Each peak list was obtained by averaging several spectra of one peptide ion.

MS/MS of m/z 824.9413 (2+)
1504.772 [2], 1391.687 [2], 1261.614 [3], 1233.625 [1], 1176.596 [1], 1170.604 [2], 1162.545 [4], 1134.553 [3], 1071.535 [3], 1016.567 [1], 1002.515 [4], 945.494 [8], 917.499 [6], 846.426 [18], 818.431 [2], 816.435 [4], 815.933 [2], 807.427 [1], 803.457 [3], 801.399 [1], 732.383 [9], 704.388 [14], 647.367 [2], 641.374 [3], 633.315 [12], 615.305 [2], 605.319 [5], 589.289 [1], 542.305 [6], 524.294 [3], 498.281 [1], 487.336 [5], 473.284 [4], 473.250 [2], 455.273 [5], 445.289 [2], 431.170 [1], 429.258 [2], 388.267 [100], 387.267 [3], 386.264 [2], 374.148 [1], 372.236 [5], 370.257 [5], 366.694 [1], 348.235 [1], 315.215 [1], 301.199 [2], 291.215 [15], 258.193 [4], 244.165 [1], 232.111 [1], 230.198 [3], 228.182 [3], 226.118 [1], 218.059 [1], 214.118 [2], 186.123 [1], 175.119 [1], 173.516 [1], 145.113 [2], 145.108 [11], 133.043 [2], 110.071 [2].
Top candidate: [iTRAQ4plex]-LGGTC[Carbamidomethyl]VNVGC[Carbamidomethyl]VPK[iTRAQ4plex] [0.60] or [iTRAQ4plex]-IGGTC[Carbamidomethyl]VNVGC[Carbamidomethyl]VPK[iTRAQ4plex] [0.35]
These differ only by I and L, which have the same mass.
Annotation (top candidate): 133.043 is imm C(cam), 145.108 is whole tag, 186.123 is internal VN-CO, 214.118 is internal VN, 218.059 is internal GC[Carbamidomethyl], 230.198 is a1, 258.193 is b1, 291.215 is y1, 315.215 is b2, 370.257 is y2-H2O, 372.236 is b3, 374.148 is internal C[Carbamidomethyl]VN, 388.267 is y2, 431.170 is internal NVGC[Carbamidomethyl], 445.289 is a4, 455.273 is b4-H2O, 473.284 is b4, 487.336 is y3, 605.319 is a5, 615.305 is b5-H2O, 633.315 is b5, 647.367 is y4, 704.388 is y5, 732.383 is b6, 803.457 is y6, 815.933 is precursor-H2O(2+), 816.435 is precursor-NH3(2+), 818.431 is a7, 846.426 is b7, 917.499 is y7, 945.494 is b8, 1002.515 is b9, 1016.567 is y8, 1134.553 is a10, 1162.545 is b10, 1176.596 is y9, 1233.625 is a11, 1261.614 is b11, 1391.687 is y12

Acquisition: Organism of origin: Plasmodium falciparum. The technique used to fragment the peptides was HCD.